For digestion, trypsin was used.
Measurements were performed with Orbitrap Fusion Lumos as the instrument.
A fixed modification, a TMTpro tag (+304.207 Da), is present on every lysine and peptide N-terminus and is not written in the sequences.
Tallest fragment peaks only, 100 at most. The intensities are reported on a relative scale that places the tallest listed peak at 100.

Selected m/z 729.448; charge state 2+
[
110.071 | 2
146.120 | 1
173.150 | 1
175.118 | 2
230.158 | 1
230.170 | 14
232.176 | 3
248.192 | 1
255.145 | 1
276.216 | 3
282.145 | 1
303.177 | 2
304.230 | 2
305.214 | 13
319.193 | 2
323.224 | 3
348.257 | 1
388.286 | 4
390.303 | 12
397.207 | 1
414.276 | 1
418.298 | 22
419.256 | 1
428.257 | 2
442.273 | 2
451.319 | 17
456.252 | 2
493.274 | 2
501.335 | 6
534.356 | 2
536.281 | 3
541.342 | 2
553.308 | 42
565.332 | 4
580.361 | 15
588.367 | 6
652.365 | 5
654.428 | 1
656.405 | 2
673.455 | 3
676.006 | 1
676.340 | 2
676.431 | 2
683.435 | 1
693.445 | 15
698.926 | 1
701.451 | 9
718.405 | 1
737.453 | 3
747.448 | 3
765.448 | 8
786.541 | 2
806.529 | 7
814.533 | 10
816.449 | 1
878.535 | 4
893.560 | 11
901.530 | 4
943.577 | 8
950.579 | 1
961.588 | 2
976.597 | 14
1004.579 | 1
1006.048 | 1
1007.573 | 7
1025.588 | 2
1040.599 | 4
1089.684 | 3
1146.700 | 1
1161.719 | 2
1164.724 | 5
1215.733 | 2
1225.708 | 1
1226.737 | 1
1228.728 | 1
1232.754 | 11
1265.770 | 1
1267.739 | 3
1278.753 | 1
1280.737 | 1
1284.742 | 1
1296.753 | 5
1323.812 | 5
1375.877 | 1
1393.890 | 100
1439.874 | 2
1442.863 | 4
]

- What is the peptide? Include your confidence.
  LM[+15.9949]SLLEK
Match confidence: high

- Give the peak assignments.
  intact tag = 305.21, a1 = 390.30, b1 = 418.30, y1 = 451.32, b2-CH4SO = 501.34, b2 = 565.33, y2 = 580.36, b3-CH4SO = 588.37, b3 = 652.37, y3 = 693.45, b4-CH4SO = 701.45, a4 = 737.45, b4 = 765.45, y4 = 806.53, b5-CH4SO = 814.53, b5 = 878.54, y5 = 893.56, b6-CH4SO = 943.58, y6-CH4SO = 976.60, b6 = 1007.57, y6 = 1040.60

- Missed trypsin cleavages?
  Zero missed sites.

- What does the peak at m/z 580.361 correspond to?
  That's y2 at m/z 580.361, in other words the last 2 residues (EK), charge 1+.